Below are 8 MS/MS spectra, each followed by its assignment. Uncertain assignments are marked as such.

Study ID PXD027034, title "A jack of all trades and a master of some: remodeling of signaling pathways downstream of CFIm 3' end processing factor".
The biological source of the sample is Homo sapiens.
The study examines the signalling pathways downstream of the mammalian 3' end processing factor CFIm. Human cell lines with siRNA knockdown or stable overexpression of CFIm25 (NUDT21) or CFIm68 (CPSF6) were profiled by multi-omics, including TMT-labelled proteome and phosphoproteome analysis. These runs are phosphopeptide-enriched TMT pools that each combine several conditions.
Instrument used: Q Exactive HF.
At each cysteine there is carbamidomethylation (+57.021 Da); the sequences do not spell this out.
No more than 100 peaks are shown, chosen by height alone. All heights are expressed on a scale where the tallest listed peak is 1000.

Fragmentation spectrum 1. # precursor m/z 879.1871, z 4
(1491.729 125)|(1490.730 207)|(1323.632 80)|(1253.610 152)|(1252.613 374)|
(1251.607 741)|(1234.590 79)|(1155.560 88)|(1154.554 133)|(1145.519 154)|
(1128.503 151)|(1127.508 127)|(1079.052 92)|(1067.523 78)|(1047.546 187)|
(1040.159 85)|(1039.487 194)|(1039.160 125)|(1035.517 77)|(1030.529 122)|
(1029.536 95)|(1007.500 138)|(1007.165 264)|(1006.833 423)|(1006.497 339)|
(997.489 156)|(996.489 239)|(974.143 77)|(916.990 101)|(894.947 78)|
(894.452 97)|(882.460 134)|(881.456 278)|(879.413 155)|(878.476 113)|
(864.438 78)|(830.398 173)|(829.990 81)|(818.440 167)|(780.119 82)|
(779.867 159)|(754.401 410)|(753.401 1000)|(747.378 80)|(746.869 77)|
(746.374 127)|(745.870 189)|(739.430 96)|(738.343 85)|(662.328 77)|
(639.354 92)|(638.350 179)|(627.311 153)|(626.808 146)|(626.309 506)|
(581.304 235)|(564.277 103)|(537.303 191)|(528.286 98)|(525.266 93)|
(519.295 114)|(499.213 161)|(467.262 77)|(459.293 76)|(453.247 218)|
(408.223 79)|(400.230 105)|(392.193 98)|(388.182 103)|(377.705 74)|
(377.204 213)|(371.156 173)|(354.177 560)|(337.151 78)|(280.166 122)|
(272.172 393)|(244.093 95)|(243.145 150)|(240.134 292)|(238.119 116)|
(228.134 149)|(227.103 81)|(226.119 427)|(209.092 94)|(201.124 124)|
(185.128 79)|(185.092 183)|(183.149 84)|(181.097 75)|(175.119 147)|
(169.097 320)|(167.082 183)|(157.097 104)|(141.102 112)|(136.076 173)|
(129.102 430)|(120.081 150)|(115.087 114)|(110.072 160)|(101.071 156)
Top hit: unknown

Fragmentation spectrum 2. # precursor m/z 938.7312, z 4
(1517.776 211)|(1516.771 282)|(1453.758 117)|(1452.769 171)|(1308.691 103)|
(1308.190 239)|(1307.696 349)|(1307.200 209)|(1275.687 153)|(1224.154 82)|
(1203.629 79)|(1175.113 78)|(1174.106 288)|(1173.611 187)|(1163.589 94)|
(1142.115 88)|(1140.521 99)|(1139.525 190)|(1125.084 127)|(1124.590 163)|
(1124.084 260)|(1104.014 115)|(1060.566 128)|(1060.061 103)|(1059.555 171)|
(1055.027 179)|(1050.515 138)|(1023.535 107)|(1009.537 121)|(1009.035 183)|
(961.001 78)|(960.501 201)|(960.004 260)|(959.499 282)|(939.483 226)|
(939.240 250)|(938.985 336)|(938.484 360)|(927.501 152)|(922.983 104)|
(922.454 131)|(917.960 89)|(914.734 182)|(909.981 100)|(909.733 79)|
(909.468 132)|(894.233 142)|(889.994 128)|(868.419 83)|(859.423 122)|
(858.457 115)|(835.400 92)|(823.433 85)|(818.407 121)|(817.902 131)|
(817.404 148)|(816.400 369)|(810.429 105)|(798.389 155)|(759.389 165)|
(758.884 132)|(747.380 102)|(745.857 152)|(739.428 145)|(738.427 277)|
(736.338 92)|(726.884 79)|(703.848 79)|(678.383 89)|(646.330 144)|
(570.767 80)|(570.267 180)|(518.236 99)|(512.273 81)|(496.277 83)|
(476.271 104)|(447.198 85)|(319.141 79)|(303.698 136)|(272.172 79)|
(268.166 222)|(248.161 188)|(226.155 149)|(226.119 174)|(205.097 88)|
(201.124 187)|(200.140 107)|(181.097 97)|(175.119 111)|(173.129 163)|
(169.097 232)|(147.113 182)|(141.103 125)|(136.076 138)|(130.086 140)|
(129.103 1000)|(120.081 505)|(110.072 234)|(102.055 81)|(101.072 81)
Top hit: FGGGQAKTS[Phospho]PKPAVVETVTTAKPQQIQALM[Oxidation]DEVTK
Estimated confidence: probable
Modified residues: phosphorylation on S9 and oxidation on M30 | Theoretical neutral mass: 3750.8903 Da | Error: +1.4 ppm | Cleavages seen: 20 of 34 | Protein: Methionine--tRNA ligase, cytoplasmic (MARS1, P56192) | Stretches of unproven order: F1-G2, S9-K11, P12-V14, A21-K22, P23-Q25, A28-D31, E32-V33
What each peak is: 101.072: Q immonium | 102.055: E immonium | 120.081: F immonium | 129.103: y1-H2O | 130.086: y1-NH3 | 141.103: internal PA-CO | 147.113: y1 | 169.097: internal PA | 173.129: internal TV-CO | 200.140: internal AK | 201.124: internal TV | 205.097: b2 | 226.119: internal PQ | 226.155: internal PK | 248.161: y2 | 268.166: internal PAV | 319.141: b4 | 447.198: b5 | 476.271: y4 | 496.277: internal PAVVE | 518.236: b6 | 570.267: b11(2+) | 570.767: b11(2+) M+1 | 646.330: b7 | 703.848: b14(2+) | 726.884: y13-CH4SO(2+) | 747.380: b8 | 758.884: y13(2+) | 759.389: y13(2+) M+1 | 816.400: b9-H3PO4 | 817.404: b9-H3PO4 M+1 | 818.407: b9-H3PO4 M+2 | 858.457: y15(2+) | 859.423: b17-H2O(2+) | 868.419: b17(2+) | 917.960: b18(2+) | 922.454: y8 | 927.501: y17-CH4SO(2+) | 959.499: y17(2+) | 960.004: y17(2+) M+1 | 960.501: y17(2+) M+2 | 961.001: y17(2+) M+3 | 1009.035: y18(2+) | 1009.537: y18(2+) M+1 | 1050.515: y9 | 1059.555: y19(2+) | 1060.061: y19(2+) M+1 | 1060.566: y19(2+) M+2 | 1124.084: y20(2+) | 1124.590: y20(2+) M+1 | 1125.084: y20(2+) M+2 | 1139.525: b11 | 1140.521: b11 M+1 | 1163.589: y10 | 1173.611: y21(2+) | 1174.106: y21(2+) M+1 | 1307.200: y24(2+) | 1307.696: y24(2+) M+1 | 1308.190: y24(2+) M+2 | 1308.691: y24(2+) M+3 | 1452.769: y13-CH4SO | 1453.758: y13-CH4SO M+1 | 1516.771: y13 | 1517.776: y13 M+1

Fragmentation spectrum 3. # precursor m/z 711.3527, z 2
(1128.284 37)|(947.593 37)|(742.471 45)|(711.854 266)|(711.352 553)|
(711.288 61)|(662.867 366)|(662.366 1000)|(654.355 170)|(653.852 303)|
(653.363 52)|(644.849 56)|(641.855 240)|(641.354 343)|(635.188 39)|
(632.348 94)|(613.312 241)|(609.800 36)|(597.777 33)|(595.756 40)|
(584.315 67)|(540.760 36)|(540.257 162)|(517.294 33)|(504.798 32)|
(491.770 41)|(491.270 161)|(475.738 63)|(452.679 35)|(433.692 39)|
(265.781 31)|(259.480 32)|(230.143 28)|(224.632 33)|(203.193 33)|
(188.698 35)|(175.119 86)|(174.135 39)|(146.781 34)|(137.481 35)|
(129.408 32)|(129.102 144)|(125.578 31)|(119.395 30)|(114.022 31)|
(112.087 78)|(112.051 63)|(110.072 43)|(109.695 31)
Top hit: no peptide assigned

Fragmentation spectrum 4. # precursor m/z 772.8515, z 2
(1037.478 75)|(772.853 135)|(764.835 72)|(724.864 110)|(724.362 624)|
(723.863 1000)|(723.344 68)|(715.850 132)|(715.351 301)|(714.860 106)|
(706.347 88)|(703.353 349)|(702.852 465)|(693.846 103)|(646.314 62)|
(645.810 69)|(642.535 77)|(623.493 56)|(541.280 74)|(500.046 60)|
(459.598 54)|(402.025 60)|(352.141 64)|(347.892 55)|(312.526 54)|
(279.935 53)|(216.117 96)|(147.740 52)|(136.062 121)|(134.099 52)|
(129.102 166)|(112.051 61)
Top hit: no peptide assigned

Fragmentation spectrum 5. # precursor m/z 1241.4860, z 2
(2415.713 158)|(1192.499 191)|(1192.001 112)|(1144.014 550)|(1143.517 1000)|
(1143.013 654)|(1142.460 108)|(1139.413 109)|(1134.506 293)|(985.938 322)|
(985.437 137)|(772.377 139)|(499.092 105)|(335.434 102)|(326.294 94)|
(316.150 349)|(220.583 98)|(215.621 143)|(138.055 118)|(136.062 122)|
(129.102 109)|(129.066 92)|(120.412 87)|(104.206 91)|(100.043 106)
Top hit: not identified

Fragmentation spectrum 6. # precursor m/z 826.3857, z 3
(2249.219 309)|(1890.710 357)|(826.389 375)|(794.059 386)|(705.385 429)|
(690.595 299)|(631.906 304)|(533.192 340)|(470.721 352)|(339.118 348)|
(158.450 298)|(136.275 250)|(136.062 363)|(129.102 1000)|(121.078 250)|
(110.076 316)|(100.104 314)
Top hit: no peptide assigned

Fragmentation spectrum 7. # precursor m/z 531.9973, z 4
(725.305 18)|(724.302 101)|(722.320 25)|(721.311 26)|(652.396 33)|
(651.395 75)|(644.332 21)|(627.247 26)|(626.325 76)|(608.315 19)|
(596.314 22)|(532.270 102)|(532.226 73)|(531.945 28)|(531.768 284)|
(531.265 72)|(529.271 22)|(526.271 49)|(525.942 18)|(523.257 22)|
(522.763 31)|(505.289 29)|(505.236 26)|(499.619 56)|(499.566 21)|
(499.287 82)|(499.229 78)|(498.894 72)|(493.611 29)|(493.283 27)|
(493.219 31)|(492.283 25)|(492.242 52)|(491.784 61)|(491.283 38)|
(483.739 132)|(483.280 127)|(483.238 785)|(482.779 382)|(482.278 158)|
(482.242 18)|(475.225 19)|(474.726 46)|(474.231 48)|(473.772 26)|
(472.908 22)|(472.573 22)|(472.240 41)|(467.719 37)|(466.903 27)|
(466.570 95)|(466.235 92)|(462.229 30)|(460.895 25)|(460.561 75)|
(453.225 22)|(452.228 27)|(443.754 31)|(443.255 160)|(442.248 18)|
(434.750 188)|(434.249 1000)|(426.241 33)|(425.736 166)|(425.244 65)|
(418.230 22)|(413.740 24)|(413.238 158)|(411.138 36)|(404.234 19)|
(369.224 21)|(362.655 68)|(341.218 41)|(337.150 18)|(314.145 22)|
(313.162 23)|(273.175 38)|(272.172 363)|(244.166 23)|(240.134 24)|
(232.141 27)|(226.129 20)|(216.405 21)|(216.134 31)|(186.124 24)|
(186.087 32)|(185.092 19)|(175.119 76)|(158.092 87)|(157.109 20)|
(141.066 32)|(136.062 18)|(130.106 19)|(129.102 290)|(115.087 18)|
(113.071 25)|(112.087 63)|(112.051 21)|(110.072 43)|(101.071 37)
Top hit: no peptide assigned

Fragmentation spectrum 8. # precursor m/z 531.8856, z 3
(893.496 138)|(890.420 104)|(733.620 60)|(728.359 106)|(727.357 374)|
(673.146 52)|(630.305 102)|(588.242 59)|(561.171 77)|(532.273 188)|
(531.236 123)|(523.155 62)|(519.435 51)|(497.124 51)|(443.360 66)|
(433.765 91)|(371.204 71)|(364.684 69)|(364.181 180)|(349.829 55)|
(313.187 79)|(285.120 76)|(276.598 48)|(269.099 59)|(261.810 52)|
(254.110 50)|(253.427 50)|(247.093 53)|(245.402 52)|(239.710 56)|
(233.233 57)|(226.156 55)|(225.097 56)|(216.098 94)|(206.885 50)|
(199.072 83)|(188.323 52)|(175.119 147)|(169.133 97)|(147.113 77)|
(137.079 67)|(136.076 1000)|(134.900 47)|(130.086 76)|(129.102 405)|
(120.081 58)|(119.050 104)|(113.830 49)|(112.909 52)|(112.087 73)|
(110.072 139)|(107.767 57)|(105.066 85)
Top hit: SQS[Phospho]ASYYPVCHSK
Estimated confidence: possible
Other contenders: SQSAS[Phospho]YYPVCHSK - unlikely; SQSASY[Phospho]YPVCHSK - unlikely
The doubt is over which residue is modified.
Protein: Protein TANC2 (TANC2, Q9HCD6)
What each peak is, taking the likeliest candidate: 110.072: H immonium | 129.102: y1-H2O | 130.086: y1-NH3 | 136.076: Y immonium | 137.079: Y immonium M+1 | 147.113: y1 | 199.072: b2-NH3 | 216.098: b2 | 225.097: internal HS | 285.120: b3-H3PO4 | 364.181: y6(2+) | 364.684: y6(2+) M+1 | 371.204: y3 | 523.155: b5-H2O | 630.305: y5 | 727.357: y6 | 728.359: y6 M+1 | 890.420: y7